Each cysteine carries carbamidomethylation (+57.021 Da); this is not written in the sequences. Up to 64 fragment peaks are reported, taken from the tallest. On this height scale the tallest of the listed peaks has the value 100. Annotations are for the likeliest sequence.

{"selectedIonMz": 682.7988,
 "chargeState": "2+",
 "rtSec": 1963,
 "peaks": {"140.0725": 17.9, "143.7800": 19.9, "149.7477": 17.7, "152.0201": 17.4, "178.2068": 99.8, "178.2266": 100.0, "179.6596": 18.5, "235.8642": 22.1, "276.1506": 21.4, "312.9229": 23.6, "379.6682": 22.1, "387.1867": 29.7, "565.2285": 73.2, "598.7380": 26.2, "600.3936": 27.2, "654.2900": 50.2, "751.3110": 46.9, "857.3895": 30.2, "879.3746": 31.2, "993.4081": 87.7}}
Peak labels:
276.15 → y2
565.23 → y4
751.31 → y5
879.37 → y6
993.41 → y7
387.19 → y3-H2O
Peptide call: K[+114.0429]ENQWCEEK
Estimated confidence: 99%
Formula: C56H85N17O21S; Mass error: +0.3 ppm; Matched intensity: 37%; Bonds covered: 5 of 8; Protein: S-phase kinase-associated protein 1 (SKP1, P63208); Neutral mass: 1363.583 Da

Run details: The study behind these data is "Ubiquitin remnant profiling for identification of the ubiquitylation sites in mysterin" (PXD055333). Organism: Homo sapiens. Recorded for this sample: strain: HEK293T; material: cells; genotype: mysterin RING finger and RZ finger mutant (H4014N/H4509A) overexpression; extract: K-ε-GG ubiquitin remnant peptide enrichment. Peptides were generated by digestion with trypsin. For these measurements the instrument was Orbitrap Fusion Lumos and fragmentation was done by HCD.